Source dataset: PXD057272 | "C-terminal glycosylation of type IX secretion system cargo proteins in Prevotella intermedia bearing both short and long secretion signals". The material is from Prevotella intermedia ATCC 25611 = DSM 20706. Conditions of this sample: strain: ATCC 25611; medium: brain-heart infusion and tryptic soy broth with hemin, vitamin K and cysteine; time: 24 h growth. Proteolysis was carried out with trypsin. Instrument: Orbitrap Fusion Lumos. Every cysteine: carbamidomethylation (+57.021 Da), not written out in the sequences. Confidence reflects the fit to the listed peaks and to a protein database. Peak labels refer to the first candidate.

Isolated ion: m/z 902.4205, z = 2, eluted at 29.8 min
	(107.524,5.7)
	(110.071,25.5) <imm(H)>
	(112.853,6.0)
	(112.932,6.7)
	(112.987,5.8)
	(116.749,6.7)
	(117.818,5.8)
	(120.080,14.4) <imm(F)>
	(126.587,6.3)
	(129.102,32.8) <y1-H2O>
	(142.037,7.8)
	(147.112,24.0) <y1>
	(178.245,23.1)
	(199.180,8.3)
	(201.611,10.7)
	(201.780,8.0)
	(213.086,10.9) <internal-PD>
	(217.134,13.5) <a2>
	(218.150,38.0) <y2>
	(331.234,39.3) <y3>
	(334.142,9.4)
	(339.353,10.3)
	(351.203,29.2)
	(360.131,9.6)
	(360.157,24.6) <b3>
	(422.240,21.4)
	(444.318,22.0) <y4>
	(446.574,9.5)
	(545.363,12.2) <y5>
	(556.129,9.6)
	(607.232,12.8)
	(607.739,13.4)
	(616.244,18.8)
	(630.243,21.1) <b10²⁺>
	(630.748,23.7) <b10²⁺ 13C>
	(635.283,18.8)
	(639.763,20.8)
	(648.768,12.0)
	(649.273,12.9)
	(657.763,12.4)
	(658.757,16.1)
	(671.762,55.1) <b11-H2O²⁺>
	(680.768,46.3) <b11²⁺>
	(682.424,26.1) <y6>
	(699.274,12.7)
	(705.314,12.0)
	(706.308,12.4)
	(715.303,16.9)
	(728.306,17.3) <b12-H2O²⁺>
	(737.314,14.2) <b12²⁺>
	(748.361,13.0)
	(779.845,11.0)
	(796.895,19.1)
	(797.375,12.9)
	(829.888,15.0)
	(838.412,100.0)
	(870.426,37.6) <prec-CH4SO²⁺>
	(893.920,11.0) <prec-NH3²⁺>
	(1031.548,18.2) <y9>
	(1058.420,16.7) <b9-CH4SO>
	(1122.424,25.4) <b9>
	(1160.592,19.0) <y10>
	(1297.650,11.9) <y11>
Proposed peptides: {"FPDM[+15.9949]HEAYDHTLIAK": "99%"}
Theoretical neutral mass: 1802.8298 Da
Mass error: -1.8 ppm
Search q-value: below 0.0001
Stretches of unproven order: F1-D3, A7-D9